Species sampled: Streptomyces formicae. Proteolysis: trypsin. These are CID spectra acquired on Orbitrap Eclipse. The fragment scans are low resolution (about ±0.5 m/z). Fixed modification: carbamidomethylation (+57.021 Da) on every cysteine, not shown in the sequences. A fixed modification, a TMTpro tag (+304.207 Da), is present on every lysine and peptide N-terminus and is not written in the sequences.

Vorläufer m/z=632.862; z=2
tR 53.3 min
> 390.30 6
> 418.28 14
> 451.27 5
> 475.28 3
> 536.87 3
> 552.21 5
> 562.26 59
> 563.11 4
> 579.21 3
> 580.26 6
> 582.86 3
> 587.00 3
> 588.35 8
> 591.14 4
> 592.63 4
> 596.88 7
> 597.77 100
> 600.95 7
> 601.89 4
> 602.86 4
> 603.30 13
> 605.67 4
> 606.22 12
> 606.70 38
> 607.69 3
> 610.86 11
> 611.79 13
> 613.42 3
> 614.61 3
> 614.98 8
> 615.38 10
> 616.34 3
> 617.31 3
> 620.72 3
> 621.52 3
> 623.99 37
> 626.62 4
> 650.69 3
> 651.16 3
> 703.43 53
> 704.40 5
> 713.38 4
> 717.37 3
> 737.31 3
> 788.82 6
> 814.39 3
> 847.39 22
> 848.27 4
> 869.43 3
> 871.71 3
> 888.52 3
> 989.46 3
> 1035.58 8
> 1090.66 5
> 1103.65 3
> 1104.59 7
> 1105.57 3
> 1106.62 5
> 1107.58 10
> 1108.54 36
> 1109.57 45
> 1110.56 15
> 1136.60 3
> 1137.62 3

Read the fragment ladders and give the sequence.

Neutral precursor mass: 1263.709 Da, from m/z 632.862 at charge 2+.

b series, N-terminal end first, starting from the mass of a proton (1.007):
b1 418.28: +417.27 = L/I with the terminal +304.21
b2 475.28: +57.00 = G
b3 588.35: +113.07 = L/I
b4 703.43: +115.08 = D
b6 888.52: +185.09 = a gap that could be A + N, or G + Q
b7 989.46: +100.94 = T
b8 1090.66: +101.20 = T
From the final b ion to the full peptide (MH+, water subtracted): 156.05 = R

These singly charged ions give only part of the sequence: LGLD{185.09}TTR. L = Leu or Ile.

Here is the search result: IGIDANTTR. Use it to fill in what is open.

AN weighs 185.080, for the gap of 185.09.
The whole peptide comes to 1263.711 Da, against 1263.709 measured.

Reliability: 99%
Labelled peaks: 562.26 -> y5, 847.39 -> y8, 418.28 -> b1, 475.28 -> b2, 588.35 -> b3, 703.43 -> b4, 888.52 -> b6, 989.46 -> b7, 1090.66 -> b8, 390.30 -> a1, 623.99 -> prec-H2O^2+, 563.11 -> y5 isotope, 704.40 -> b4 isotope, 848.27 -> y8 isotope